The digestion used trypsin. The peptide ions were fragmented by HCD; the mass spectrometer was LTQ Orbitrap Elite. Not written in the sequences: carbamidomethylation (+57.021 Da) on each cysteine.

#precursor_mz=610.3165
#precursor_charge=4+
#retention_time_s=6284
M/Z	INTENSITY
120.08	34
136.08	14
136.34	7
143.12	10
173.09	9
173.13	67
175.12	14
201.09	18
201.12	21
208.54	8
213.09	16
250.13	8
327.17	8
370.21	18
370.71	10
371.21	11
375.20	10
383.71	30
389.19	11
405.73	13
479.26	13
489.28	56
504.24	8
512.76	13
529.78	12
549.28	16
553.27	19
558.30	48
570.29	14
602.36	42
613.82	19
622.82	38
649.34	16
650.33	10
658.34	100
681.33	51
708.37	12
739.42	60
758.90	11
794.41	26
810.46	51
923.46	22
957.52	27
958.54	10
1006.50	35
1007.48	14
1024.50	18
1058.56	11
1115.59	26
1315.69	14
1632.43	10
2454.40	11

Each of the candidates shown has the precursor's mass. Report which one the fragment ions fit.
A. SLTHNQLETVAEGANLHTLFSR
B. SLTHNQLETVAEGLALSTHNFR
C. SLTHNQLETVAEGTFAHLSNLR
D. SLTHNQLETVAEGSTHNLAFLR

C, namely SLTHNQLETVAEGTFAHLSNLR. The counts of b and y ions that match are 15 for A, 15 for B, 23 for C and 15 for D.

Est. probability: 99%
Fragment ions:
imm(F): 120.08
internal-AE-CO: 173.09
a2: 173.13
y1: 175.12
internal-AE: 201.09
b2: 201.12
y6^2: 370.21
b7-NH3^2: 389.19
y7^2: 405.73
y8^2: 479.26
y4: 489.28
b9-NH3^2: 504.24
b9^2: 512.76
y9^2: 529.78
b5: 553.27
y10^2: 558.30
y5: 602.36
y11-H2O^2: 613.82
y11^2: 622.82
y12-H2O^2: 649.34
y12^2: 658.34
b6: 681.33
y6: 739.42
b7: 794.41
y7: 810.46
b8: 923.46
y8: 957.52
b9-H2O: 1006.50
b9-NH3: 1007.48
b9: 1024.50
y9: 1058.56
y10: 1115.59
y12: 1315.69